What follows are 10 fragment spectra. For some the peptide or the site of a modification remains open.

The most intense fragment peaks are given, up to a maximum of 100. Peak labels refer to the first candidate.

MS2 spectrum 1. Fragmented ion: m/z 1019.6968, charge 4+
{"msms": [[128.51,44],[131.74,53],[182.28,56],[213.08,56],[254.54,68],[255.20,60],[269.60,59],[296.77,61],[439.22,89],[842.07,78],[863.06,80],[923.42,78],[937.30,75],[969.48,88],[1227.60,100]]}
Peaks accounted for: 439.22 is y3 | 969.48 is y8 | 1227.60 is y10
First choice: EQDGEVLPM(+15.99)GSTVEM(+15.99)LSTENPDNDEVEETTQSIYEK
Chance of being right: 55%
Other possibilities: none in contention

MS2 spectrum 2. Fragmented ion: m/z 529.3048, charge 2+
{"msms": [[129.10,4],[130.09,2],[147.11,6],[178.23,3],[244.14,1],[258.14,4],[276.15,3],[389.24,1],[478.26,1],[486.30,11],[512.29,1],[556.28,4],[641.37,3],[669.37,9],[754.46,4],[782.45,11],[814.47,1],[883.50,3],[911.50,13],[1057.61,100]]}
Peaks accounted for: 147.11 is y1 | 276.15 is y2 | 389.24 is y3 | 814.47 is y7 | 244.14 is b2 | 556.28 is b5 | 669.37 is b6 | 782.45 is b7 | 911.50 is b8 | 129.10 is y1-18 | 130.09 is y1-17 | 258.14 is y2-18 | 641.37 is a6 | 754.46 is a7 | 883.50 is a8
First choice: SRPQSILEK
Chance of being right: 95%
Other possibilities: none in contention

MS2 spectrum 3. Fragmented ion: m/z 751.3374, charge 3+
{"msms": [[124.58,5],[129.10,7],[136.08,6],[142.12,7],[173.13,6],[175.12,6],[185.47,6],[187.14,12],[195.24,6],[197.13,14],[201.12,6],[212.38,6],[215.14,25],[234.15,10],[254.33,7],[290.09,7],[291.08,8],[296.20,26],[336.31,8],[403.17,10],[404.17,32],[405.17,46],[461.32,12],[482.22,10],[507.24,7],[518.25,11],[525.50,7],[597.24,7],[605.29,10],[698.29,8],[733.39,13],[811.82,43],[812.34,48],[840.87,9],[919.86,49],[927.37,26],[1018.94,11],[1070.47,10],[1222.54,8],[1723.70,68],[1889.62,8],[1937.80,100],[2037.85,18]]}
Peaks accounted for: no ion series assigned
First choice: no peptide assigned

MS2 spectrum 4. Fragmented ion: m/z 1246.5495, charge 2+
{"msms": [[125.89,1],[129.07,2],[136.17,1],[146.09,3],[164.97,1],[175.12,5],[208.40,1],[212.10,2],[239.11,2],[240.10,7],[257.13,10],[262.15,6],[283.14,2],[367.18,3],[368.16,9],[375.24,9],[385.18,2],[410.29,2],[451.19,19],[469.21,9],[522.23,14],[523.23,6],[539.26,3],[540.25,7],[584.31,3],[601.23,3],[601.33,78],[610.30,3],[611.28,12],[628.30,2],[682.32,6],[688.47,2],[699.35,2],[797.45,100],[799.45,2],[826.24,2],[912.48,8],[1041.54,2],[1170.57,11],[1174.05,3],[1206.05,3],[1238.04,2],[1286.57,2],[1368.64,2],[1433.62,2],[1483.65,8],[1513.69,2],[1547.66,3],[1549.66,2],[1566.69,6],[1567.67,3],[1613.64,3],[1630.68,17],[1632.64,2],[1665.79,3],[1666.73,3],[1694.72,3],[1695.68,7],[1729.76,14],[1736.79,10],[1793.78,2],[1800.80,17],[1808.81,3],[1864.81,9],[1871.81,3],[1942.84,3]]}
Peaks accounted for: 175.12 is y1 | 262.15 is y2 | 375.24 is y3 | 601.33 is y5 | 797.45 is y7 | 912.48 is y8 | 1170.57 is y10 | 1547.66 is y13 | 1864.81 is y16 | 257.13 is b2 | 385.18 is b3 | 628.30 is b6 | 699.35 is b7 | 584.31 is y5-17 | 1483.65 is y13-64 | 1729.76 is y15-64 | 1800.80 is y16-64 | 239.11 is b2-18 | 240.10 is b2-17 | 367.18 is b3-18 | 368.16 is b3-17 | 469.21 is b4-17 | 539.26 is b5-18 | 540.25 is b5-17 | 610.30 is b6-18 | 611.28 is b6-17 | 682.32 is b7-17 | 1238.04 is precursor-17^2
First choice: QQQTAAAVM(+15.99)DM(+15.99)DEEDPVPEISR
Chance of being right: 99%
Other possibilities: none in contention

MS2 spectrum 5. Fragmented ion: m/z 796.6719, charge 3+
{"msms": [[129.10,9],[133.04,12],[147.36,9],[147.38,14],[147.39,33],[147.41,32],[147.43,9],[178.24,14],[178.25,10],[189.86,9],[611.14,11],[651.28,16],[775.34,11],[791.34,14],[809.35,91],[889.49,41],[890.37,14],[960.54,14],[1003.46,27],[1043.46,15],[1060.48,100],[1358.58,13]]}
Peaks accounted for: 651.28 is y6 | 809.35 is y8 | 890.37 is b8 | 1003.46 is b9 | 1060.48 is b10 | 129.10 is y1-18 | 791.34 is y8-18 | 1043.46 is b10-17 | 133.04 is imm(C(cam))
First choice: (-17.03)-QVAENNHNLGIDC(+57.02)MGTGSNDMK
Chance of being right: 60%
Other possibilities: none in contention

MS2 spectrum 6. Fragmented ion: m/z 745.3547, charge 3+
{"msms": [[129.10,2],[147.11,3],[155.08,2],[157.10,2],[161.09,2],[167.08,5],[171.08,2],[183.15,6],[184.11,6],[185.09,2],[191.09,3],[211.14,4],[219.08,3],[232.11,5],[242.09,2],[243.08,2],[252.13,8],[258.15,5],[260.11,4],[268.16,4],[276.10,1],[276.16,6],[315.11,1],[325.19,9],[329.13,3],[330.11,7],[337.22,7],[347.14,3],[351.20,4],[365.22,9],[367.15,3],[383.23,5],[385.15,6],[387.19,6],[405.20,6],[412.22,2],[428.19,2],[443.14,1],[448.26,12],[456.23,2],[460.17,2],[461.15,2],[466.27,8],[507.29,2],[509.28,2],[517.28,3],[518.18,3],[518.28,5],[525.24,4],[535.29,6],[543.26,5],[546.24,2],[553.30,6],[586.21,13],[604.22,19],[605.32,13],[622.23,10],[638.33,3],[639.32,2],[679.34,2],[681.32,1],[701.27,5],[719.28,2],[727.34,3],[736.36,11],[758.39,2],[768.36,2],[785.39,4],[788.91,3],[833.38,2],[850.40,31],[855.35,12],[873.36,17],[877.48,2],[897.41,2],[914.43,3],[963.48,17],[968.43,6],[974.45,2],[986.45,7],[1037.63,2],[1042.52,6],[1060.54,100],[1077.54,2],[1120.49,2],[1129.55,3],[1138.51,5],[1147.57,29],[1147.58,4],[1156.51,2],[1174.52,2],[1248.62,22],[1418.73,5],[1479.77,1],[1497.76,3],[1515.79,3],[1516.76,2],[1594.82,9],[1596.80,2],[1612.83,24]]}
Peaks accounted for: 147.11 is y1 | 276.16 is y2 | 405.20 is y3 | 518.28 is y4 | 605.32 is y5 | 736.36 is y6 | 850.40 is y7 | 963.48 is y8 | 1060.54 is y9 | 1147.57 is y10 | 1248.62 is y11 | 1418.73 is y13 | 1515.79 is y14 | 758.39 is y14^2 | 1612.83 is y15 | 260.11 is b2 | 347.14 is b3 | 622.23 is b6 | 719.28 is b7 | 873.36 is b9 | 986.45 is b10 | 1174.52 is b12 | 129.10 is y1-18 | 258.15 is y2-18 | 387.19 is y3-18 | 833.38 is y7-17 | 1042.52 is y9-18 | 1129.55 is y10-18 | 1497.76 is y14-18 | 1594.82 is y15-18 | 242.09 is b2-18 | 243.08 is b2-17 | 329.13 is b3-18 | 330.11 is b3-17 | 460.17 is b4-18 | 461.15 is b4-17 | 518.18 is b5-17 | 604.22 is b6-18 | 701.27 is b7-18 | 855.35 is b9-18 | 968.43 is b10-18 | 1156.51 is b12-18 | 232.11 is a2 | 155.08 is internal PG | 157.10 is internal SP-28 | 167.08 is internal SP-18 | 183.15 is internal PL-28 | 185.09 is internal SP | 191.09 is internal MS-28 | 211.14 is internal PL | 219.08 is internal MS | 252.13 is internal PPG | 276.10 is internal SMG | 325.19 is internal PLN | 365.22 is internal PPGL | 412.22 is internal SPLN | 456.23 is internal PLNM | 466.27 is internal PPGLT | 543.26 is internal PLNMS | 553.30 is internal PPGLTS
First choice: QMSMGSPPGLTSPLNMSIEEK
Chance of being right: 99%
Other possibilities: none in contention

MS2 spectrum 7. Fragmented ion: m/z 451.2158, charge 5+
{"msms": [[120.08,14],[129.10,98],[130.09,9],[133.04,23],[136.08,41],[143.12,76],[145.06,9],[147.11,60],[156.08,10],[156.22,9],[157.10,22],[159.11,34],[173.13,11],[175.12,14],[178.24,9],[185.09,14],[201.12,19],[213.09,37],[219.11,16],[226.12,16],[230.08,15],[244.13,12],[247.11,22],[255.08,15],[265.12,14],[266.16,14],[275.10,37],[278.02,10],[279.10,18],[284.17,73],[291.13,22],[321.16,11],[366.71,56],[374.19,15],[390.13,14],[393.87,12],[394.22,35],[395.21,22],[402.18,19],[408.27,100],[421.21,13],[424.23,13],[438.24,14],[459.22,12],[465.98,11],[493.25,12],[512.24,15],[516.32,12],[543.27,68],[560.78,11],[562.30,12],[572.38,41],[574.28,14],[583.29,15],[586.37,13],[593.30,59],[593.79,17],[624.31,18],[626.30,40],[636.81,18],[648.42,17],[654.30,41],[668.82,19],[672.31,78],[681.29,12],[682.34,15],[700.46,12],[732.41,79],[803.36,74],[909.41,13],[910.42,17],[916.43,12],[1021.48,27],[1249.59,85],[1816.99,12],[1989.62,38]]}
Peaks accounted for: 147.11 is y1 | 284.17 is y2 | 543.27 is y4 | 672.31 is y5 | 803.36 is y6 | 402.18 is y6^2 | 916.43 is y7 | 185.09 is b2 | 321.16 is b9^3 | 668.82 is b12^2 | 129.10 is y1-18 | 130.09 is y1-17 | 266.16 is y2-18 | 394.22 is y3-18 | 395.21 is y3-17 | 654.30 is y5-18 | 157.10 is a2 | 438.24 is internal PDKP
First choice: SPDKPADLHM(+15.99)VEIMEMQHK
Chance of being right: 90%
Other possibilities: none in contention

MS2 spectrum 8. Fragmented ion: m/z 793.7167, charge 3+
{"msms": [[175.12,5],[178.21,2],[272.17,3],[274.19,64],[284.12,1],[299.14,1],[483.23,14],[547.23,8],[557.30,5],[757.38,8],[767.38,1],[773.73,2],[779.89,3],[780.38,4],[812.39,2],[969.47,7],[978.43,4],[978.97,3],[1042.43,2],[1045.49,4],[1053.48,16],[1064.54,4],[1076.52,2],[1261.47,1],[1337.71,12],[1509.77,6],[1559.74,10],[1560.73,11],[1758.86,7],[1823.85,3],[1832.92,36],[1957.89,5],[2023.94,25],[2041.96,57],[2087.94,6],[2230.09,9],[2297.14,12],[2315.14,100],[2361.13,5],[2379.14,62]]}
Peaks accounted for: 175.12 is y1 | 274.19 is y2 | 557.30 is y5 | 757.38 is y7 | 969.47 is y9 | 1337.71 is y12 | 1509.77 is y14 | 1832.92 is y17 | 547.23 is b4 | 1042.43 is b9 | 1053.48 is b19^2 | 483.23 is b4-64 | 978.43 is b9-64 | 2041.96 is b19-64 | 2087.94 is b19-18 | 2379.14 is precursor | 284.12 is internal PEG
First choice: QM(+15.99)RDPPEGDVIRPDAEPADVR
Chance of being right: 90%
Other possibilities: none in contention

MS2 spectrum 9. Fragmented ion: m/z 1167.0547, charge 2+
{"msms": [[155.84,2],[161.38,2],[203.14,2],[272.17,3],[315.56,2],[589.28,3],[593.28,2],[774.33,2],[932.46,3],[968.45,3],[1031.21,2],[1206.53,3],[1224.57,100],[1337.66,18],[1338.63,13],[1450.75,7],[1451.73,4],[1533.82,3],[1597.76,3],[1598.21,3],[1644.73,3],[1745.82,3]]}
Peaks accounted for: 593.28 is y5 | 1224.57 is y12 | 1337.66 is y13 | 1450.75 is y14 | 1597.76 is y15 | 589.28 is b5 | 932.46 is b8-64
First choice: LAM(+15.99)QEFM(+15.99)ILPTGAASFSEAMR
Chance of being right: 90%
Other possibilities: none in contention

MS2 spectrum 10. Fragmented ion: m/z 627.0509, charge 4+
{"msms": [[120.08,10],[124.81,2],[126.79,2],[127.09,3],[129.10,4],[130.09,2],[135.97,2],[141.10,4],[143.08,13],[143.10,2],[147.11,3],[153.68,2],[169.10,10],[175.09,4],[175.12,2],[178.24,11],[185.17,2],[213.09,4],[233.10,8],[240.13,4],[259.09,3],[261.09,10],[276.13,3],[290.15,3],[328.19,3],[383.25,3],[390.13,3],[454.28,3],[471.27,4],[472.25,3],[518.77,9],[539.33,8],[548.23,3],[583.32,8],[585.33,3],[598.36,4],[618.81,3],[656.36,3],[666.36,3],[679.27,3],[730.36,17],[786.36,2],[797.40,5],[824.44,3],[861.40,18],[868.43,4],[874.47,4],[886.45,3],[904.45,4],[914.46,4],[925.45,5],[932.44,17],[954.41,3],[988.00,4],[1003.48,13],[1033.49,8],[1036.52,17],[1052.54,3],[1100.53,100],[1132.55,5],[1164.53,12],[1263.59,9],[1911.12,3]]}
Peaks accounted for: 147.11 is y1 | 383.25 is y3 | 454.28 is y4 | 583.32 is y5 | 730.36 is y6 | 861.40 is y7 | 932.44 is y8 | 1003.48 is y9 | 1100.53 is y10 | 143.08 is b2 | 679.27 is b6 | 129.10 is y1-18 | 130.09 is y1-17 | 666.36 is y6-64 | 797.40 is y7-64 | 141.10 is internal PA-28 | 169.10 is internal PA | 233.10 is internal ME-28 | 240.13 is internal PAA | 259.09 is internal EE | 261.09 is internal ME | 290.15 is internal FAA | 120.08 is imm(F)
First choice: AAMEEFAAIKDEVPAAMM(+15.99)EAHVK
Chance of being right: 95%
Other possibilities: none in contention

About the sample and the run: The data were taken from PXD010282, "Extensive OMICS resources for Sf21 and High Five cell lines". The study's record names Spodoptera frugiperda and Trichoplusia ni. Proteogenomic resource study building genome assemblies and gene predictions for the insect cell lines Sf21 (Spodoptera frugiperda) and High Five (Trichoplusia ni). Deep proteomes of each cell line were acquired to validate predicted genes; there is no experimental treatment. Protease: trypsin. These are deconvoluted peaks, so an ion of higher charge, the precursor included, can appear at its 1+ m/z.